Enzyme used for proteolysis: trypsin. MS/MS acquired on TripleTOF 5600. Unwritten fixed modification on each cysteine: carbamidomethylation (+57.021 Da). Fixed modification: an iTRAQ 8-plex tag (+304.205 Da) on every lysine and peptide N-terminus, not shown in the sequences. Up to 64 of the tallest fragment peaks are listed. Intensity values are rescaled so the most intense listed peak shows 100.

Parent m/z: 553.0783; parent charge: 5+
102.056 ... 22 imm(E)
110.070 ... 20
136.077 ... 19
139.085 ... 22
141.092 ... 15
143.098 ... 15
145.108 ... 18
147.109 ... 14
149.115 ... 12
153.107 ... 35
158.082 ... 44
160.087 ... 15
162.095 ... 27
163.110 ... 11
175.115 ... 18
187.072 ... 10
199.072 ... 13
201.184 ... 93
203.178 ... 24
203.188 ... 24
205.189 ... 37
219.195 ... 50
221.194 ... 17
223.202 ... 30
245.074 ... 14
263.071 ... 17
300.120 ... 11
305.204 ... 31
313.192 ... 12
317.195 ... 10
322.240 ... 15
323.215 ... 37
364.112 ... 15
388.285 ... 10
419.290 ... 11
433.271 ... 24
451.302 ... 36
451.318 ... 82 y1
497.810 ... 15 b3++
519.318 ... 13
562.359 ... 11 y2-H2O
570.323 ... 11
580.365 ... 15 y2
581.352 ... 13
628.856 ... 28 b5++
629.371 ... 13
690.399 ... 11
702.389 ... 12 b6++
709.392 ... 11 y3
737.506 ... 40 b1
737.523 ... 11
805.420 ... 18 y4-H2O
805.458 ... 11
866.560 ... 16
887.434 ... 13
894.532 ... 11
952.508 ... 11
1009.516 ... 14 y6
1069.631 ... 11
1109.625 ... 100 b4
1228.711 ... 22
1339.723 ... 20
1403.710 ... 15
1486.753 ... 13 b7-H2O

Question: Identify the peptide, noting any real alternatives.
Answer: KQEDFM[Oxidation]TTM[Oxidation]DANEEK
How sure: 99%

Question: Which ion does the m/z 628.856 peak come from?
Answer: That's b5++ at m/z 628.856, in other words the first 5 residues (KQEDF), charge 2+.